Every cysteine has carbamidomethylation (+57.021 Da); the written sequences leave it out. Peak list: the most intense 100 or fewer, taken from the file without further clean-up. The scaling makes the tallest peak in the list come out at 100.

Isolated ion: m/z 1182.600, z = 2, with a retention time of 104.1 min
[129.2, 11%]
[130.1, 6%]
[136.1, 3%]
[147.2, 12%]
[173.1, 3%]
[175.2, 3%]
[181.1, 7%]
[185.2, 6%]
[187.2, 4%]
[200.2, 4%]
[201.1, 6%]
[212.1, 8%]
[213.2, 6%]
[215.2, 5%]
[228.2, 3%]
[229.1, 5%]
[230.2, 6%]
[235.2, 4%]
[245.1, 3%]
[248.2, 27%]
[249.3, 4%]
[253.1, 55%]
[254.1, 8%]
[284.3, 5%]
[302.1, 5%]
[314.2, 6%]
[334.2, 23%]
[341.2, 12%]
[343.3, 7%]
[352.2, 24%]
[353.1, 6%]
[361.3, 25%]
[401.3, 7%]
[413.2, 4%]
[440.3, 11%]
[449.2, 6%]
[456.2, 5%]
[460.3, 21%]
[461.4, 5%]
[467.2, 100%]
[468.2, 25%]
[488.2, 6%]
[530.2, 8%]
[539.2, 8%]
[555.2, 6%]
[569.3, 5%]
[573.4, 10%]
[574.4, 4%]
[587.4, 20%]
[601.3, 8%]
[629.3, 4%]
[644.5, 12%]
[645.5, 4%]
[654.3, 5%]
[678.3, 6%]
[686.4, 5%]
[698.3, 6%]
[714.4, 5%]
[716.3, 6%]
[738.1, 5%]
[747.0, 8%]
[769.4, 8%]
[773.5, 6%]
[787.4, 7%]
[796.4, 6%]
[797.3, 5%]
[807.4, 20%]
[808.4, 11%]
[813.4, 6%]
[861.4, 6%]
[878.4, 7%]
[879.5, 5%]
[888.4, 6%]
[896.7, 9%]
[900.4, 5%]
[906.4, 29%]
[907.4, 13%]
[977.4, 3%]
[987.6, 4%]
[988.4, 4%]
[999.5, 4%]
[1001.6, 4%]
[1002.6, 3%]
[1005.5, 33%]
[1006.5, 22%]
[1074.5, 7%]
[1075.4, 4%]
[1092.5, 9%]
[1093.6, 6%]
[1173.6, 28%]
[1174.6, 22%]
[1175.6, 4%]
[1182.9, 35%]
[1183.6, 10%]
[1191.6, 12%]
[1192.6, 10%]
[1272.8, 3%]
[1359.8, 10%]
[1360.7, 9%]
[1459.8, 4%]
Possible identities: {"HDVDPNEVVSVGDEVEALVLTK": 0.99}
Mods: none | Monoisotopic mass: 2363.1856 Da | Explained intensity: 63% | Cleavages seen: 17 of 21 | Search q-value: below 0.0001 | From protein: Small ribosomal subunit protein bS1 (rpsA, A0QYY6) | Position in protein: 72-93 | Species: Mycolicibacterium smegmatis | Observed mass: 2363.185 Da
Ion assignments: 129.2 -> y1-18, 147.2 -> y1, 230.2 -> y2-18, 235.2 -> b2-18, 248.2 -> y2, 253.1 -> b2, 334.2 -> b3-18, 343.3 -> y3-18, 352.2 -> b3, 353.1 -> b3 13C, 361.3 -> y3, 449.2 -> b4-18, 460.3 -> y4, 461.4 -> y4 13C, 467.2 -> b4, 468.2 -> b4 13C, 573.4 -> y5, 574.4 -> y5 13C, 587.4 -> y11^2 or b11-18^2, 644.5 -> y6, 645.5 -> y6 13C, 678.3 -> b6, 773.5 -> y7, 807.4 -> b7, 808.4 -> b7 13C, 878.4 -> a8, 888.4 -> b8-18, 896.7 -> b17^2, 906.4 -> b8, 907.4 -> b8 13C, 977.4 -> a9, 987.6 -> b9-18, 988.4 -> b9-17, 1001.6 -> y9, 1002.6 -> y9 13C, 1005.5 -> b9, 1006.5 -> b9 13C, 1074.5 -> b10-18, 1092.5 -> b10, 1093.6 -> b10 13C, 1191.6 -> b11, 1192.6 -> b11 13C, 1272.8 -> y12, 1359.8 -> y13, 1360.7 -> y13 13C

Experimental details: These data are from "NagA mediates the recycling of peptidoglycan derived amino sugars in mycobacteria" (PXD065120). Sample: Mycolicibacterium smegmatis. Cells grown in 7H9 to OD600 0.8, lysed by lysozyme, bead-beating and sonication; proteins run briefly on SDS-PAGE, in-gel trypsin digestion; nanoLC on Orbitrap Fusion, HCD, label-free. Conditions of this sample: material: whole cells; medium: Middlebrook 7H9; time: mid-exponential phase (OD600 0.8); genotype: nagA deletion mutant. The digesting enzyme was trypsin. The mass spectrometer used for acquisition was Orbitrap Fusion. The fragment scans are low resolution (about ±0.5 m/z).